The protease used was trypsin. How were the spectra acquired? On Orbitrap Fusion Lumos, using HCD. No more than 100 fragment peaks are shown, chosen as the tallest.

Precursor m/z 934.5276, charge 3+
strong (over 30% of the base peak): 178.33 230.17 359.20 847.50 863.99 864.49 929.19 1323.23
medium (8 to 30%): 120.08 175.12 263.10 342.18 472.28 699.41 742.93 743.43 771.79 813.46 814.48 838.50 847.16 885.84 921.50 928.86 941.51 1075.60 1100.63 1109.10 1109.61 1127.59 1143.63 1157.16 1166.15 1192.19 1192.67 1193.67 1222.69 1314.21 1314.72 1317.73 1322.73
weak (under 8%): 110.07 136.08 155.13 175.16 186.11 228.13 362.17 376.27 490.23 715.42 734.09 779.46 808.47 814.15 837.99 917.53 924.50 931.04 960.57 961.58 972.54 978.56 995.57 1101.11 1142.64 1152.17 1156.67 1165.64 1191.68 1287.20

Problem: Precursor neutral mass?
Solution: First m/z − 1.00728, then × 3: 2800.561 Da.

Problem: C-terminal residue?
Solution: R, arginine.

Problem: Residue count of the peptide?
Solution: It has 19 residues.

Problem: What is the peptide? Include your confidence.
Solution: FDVQLK[TMT6plex]DLEK[TMT6plex]WQNNLLPSR 0.99

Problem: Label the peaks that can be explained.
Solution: F immonium = 120.08 | y1 = 175.12 | y4-NH3 2+ = 228.13 | cleaved tag = 230.17 | b2 = 263.10 | y3-NH3 = 342.18 | y3 = 359.20 | b3 = 362.17 | y4 = 472.28 | b4 = 490.23 | y6 = 699.41 | y10 2+ = 742.93 | y10 2+ 13C = 743.43 | y7 = 813.46 | b10 2+ = 837.99 | b10 2+ 13C = 838.50 | y17 3+ = 847.16 | y12 2+ = 863.99 | y12 2+ 13C = 864.49 | y13 2+ = 921.50 | y8-NH3 = 924.50 | precursor-NH3 3+ = 928.86 | precursor-NH3 3+ 13C = 929.19 | b11 2+ = 931.04 | y8 = 941.51 | b6 = 960.57 | b6 13C = 961.58 | b7 = 1075.60 | b14 2+ = 1109.10 | y9 = 1127.59 | y15 2+ = 1156.67 | b15 2+ = 1165.64 | b18 2+ = 1314.21 | b18 2+ 13C = 1314.72 | b9 = 1317.73